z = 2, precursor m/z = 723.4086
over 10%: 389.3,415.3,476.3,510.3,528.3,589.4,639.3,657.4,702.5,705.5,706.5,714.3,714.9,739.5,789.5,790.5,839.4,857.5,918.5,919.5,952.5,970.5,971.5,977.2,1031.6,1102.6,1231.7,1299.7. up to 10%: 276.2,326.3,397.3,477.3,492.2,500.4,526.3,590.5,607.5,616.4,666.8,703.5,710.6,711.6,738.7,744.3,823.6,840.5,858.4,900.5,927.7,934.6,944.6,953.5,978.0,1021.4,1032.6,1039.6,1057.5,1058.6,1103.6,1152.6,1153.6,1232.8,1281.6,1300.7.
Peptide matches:
1) LTEALESLLSLEK, 99%
Modified residues: none; Mass error: +0.1 ppm; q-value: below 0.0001; Precursor neutral mass: 1444.803 Da; Stretches of unproven order: none
Fragment ions:
- y2, 276.2
- b3-18, 326.3
- y3, 389.3
- b4-18, 397.3
- b4, 415.3
- y4, 476.3
- y4 M+1, 477.3
- a5, 500.4
- b5-18, 510.3
- b5, 528.3
- y5, 589.4
- y5 M+1, 590.5
- y11(2+), 616.4
- b6-18, 639.3
- b6, 657.4
- y12(2+), 666.8
- y6, 702.5
- y6 M+1, 703.5
- precursor-18(2+), 714.3
- b7, 744.3
- y7, 789.5
- y7 M+1, 790.5
- b8-18, 839.4
- b8, 857.5
- b8 M+1, 858.4
- y8-18, 900.5
- y8, 918.5
- y8 M+1, 919.5
- b9-18, 952.5
- b9-18 M+1, 953.5
- b9, 970.5
- b9 M+1, 971.5
- y9, 1031.6
- y9 M+1, 1032.6
- b10-18, 1039.6
- b10, 1057.5
- b10 M+1, 1058.6
- y10, 1102.6
- y10 M+1, 1103.6
- b11-18, 1152.6
- b11-18 M+1, 1153.6
- y11, 1231.7
- y11 M+1, 1232.8
- b12-18, 1281.6
- b12, 1299.7
- b12 M+1, 1300.7

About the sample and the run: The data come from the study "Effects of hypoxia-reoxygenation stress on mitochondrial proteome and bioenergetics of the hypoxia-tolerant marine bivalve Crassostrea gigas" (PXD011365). The sample originates from Magallana gigas. Sample details: material: gill mitochondria; extract: phosphoprotein-enriched mitochondrial proteins. Proteins were proteolysed with trypsin. Fragment tolerance: 0.5 m/z.